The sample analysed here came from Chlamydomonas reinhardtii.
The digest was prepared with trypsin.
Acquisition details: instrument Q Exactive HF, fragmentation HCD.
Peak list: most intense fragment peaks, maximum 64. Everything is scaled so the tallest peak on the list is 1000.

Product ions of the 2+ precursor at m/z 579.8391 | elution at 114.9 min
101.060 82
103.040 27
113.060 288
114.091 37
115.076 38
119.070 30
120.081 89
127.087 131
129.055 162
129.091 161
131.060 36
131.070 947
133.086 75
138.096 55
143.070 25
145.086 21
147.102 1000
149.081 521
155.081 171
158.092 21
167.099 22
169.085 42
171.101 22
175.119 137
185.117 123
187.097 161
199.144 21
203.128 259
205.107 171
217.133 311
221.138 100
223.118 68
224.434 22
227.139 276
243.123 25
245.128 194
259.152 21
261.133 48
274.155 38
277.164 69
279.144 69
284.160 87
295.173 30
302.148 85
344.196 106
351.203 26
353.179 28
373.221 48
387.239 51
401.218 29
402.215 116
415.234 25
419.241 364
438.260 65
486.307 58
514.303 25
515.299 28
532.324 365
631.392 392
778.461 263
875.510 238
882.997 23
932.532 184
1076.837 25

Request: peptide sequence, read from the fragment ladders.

At charge 2+, a precursor m/z of 579.8391 gives a neutral mass of 1157.664 Da.

y series (read from the C-terminus; start 19.018, water plus a proton):
y1 175.119: +156.101 = R
y3 419.241: +244.122 = tentatively F + P, or L/I + M, order unknown
y4 532.324: +113.083 = L/I
y5 631.392: +99.068 = V
y6 778.461: +147.069 = F
y7 875.510: +97.049 = P
y8 932.532: +57.022 = G
Last y -> MH+ (whole peptide): 226.14 = unidentified residues

b series, read from the N-terminus, starting from a proton (1.007):
b? 227.139: +226.132 = unidentified residues
b? 284.160: +57.021 = G

That gives <gap 226.132>GPFVL<gap 244.122>R; these steps do not settle the rest. I and L are not distinguished.

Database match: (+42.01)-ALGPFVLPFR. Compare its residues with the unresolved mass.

- (+42.01)-AL: calculated 226.132, observed 226.132
- PF: calculated 244.121, observed 244.122
Its calculated mass is 1157.660 Da, and the precursor gives 1157.664.

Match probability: 0.99
Fragment ions:
120.081  imm. F
158.092  y1-NH3
175.119  y1
199.144  a2
227.139  b2
284.160  b3
302.148  int GPF
344.196  int PFV
401.218  int GPFV
402.215  y3-NH3
415.234  int LGPF
419.241  y3
438.260  y7(2+)
515.299  y4-NH3
532.324  y4
631.392  y5
778.461  y6
875.510  y7
932.532  y8